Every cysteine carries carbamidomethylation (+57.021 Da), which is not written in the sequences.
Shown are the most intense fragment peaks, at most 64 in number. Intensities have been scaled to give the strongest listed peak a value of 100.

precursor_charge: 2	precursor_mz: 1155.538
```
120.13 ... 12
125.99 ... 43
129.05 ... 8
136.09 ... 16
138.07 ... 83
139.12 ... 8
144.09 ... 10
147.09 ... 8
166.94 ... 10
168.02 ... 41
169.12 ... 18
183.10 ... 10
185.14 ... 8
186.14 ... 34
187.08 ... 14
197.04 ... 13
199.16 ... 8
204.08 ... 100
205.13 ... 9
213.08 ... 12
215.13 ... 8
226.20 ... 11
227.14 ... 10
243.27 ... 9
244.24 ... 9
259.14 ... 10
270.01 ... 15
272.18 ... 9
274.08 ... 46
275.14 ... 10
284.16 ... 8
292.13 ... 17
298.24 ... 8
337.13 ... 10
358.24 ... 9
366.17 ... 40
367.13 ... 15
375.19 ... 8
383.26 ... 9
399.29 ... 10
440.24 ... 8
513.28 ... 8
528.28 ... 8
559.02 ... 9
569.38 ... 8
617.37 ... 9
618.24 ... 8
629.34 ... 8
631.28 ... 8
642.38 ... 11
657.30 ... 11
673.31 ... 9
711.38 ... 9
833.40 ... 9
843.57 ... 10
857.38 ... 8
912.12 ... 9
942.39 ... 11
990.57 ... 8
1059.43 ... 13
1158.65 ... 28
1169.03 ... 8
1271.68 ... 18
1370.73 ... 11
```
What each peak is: -
Suggested sequence: no reliable match
Neutral mass: 2309.061 Da

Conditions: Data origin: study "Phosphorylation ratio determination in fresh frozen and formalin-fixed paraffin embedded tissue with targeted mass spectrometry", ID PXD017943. Source organism: Homo sapiens. Tissue sections lysed in Rapigest (FFPE after xylene/ethanol deparaffinisation, 90°C), reduced, alkylated, trypsin digested, spiked with SIL peptides, C18 desalted and Fe-NTA enriched on AssayMAP Bravo; PRM on Orbitrap Fusion Lumos. Sample details: material: fresh frozen brain tissue; clinical group: normal brain. Spectra were acquired on Orbitrap Fusion Lumos. Fragment masses are of low resolution, good to about 0.5 m/z.